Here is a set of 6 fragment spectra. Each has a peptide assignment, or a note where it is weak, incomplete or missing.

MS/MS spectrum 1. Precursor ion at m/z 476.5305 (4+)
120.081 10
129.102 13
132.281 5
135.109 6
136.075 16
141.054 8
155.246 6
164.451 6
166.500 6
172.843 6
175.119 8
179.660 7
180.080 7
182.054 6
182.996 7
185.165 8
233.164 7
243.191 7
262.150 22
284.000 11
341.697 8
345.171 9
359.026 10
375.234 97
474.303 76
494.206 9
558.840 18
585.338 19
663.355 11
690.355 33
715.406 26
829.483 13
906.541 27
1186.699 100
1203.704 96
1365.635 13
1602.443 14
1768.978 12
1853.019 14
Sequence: KLDVTVLHPLSPEVISR
Estimated confidence: fairly confident
Molecular formula: C86H147N23O25
Calculated mass: 1902.0938 Da
Cleavages seen: 7 of 16
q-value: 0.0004
Marked peaks: y1 = 175.119, y2 = 262.150, y3 = 375.234, y4 = 474.303, b8 = 906.541, b10^2+ = 558.840, b11 = 1203.704, b13^2+ = 715.406, y5-H2O = 585.338, y6-H2O^2+ = 341.697

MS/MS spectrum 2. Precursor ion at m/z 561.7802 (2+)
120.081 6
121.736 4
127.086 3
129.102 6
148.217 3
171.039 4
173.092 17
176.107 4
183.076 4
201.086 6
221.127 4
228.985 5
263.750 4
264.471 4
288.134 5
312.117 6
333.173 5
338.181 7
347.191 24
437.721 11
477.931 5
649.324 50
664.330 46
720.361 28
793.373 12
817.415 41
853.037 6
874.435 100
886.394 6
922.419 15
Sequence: FTGPASGSAATR
Estimated confidence: fairly confident
Molecular formula: C47H75N15O17
Calculated mass: 1121.5465 Da
Cleavages seen: 4 of 11
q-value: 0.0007
Marked peaks: y7 = 649.324, y8 = 720.361, y9 = 817.415, y10 = 874.435, y10^2+ = 437.721, b3-H2O = 288.134, a2 = 221.127, internal AT = 173.092, imm(F) = 120.081

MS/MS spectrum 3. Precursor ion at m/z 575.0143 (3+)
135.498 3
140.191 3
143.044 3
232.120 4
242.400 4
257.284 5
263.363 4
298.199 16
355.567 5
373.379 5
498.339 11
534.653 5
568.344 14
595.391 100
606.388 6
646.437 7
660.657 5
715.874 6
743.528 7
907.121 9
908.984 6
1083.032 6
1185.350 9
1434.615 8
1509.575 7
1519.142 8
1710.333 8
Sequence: NQILVFVSQVPPILR
Estimated confidence: tentative
Marked peaks: y4 = 498.339, y5 = 595.391, y5^2+ = 298.199, b5 = 568.344

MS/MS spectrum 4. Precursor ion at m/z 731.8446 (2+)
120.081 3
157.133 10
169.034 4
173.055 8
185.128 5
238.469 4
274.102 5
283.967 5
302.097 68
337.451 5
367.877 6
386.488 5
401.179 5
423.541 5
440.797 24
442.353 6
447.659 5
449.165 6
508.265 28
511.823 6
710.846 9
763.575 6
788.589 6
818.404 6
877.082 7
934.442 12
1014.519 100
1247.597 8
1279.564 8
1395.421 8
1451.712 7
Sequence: DGEFPVDGNGTQVK
Estimated confidence: fairly confident
Molecular formula: C62H95N17O24
Calculated mass: 1461.6736 Da
Cleavages seen: 4 of 13
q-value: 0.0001
Marked peaks: y8 = 818.404, y10 = 1014.519, b2 = 173.055, b3 = 302.097, b4 = 449.165, a3 = 274.102, internal NGTQ = 401.179, imm(F) = 120.081

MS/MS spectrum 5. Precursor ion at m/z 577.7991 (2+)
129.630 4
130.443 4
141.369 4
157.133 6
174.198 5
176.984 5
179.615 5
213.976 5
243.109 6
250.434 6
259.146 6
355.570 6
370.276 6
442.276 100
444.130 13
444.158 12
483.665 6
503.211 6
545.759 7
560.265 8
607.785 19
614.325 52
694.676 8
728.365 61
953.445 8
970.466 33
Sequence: ALNQNGDPLGR
Estimated confidence: fairly confident
Molecular formula: C47H79N17O17
Calculated mass: 1153.5840 Da
Cleavages seen: 4 of 10
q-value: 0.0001
Marked peaks: y4 = 442.276, y6 = 614.325, y7 = 728.365, y9 = 970.466, y9-NH3 = 953.445, a2 = 157.133, internal NQ = 243.109

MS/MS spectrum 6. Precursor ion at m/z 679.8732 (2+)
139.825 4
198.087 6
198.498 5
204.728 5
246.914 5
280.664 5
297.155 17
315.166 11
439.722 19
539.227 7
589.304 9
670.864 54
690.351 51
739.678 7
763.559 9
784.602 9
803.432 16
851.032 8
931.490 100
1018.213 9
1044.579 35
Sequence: QSVLGAITSAQQR
Estimated confidence: fairly confident
Molecular formula: C56H99N19O20
Calculated mass: 1357.7314 Da
Cleavages seen: 5 of 12
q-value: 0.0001
Marked peaks: y5 = 589.304, y6 = 690.351, y7 = 803.432, y9 = 931.490, y10 = 1044.579, b3 = 315.166, b2-H2O = 198.087, b3-H2O = 297.155, p-H2O^2+ = 670.864

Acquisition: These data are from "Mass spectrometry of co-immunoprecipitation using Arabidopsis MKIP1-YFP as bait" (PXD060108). The sample originates from Arabidopsis thaliana. The peptides result from digestion with trypsin. Mass spectrometer used: Q Exactive. Charge deconvolution was applied to those fragments whose charge was readable.